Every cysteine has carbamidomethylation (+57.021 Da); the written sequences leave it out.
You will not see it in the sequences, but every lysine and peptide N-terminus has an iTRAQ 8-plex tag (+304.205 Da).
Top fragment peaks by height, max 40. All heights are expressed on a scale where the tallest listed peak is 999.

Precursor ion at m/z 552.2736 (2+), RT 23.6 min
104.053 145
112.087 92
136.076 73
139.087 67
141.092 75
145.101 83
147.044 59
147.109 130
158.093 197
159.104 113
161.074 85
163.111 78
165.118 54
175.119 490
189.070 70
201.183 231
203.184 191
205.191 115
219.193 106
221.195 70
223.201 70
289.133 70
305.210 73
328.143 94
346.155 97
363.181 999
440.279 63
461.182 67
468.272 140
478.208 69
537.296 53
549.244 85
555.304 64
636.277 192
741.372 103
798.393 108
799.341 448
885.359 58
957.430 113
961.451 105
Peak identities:
y1	175.119
y3	363.181
y4	478.208
y5	549.244
y6	636.277
b1	468.272
b2	555.304
b4	741.372
b5	798.393
y1-NH3	158.093
y2-NH3	289.133
y3-NH3	346.155
y4-NH3	461.182
b2-H2O	537.296
a1	440.279
internal GM-CO	161.074
internal GM	189.070
imm(M)	104.053
imm(R-NH3)	112.087
imm(Y)	136.076
whole tag	305.210
Interpretation: YSADGMR
Estimated probability: 0.99
Lower-ranked matches: n/a
Chemical formula: C39[13C]7H74N13[15N]O15S
Precursor mass error: -5.2 ppm
Explained intensity: 60%
Backbone bonds with an ion: 6 of 6
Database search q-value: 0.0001
Observed mass: 1102.533 Da

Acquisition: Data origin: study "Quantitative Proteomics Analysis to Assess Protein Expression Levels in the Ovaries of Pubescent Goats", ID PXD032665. The sample was prepared from Capra hircus. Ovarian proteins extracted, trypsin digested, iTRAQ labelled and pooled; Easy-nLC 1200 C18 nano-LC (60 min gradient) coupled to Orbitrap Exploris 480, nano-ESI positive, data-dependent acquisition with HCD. Conditions of this sample: strain: Anhui white goat; material: ovary; itraq mix: prepubertal and pubertal ovaries. Protease used: trypsin.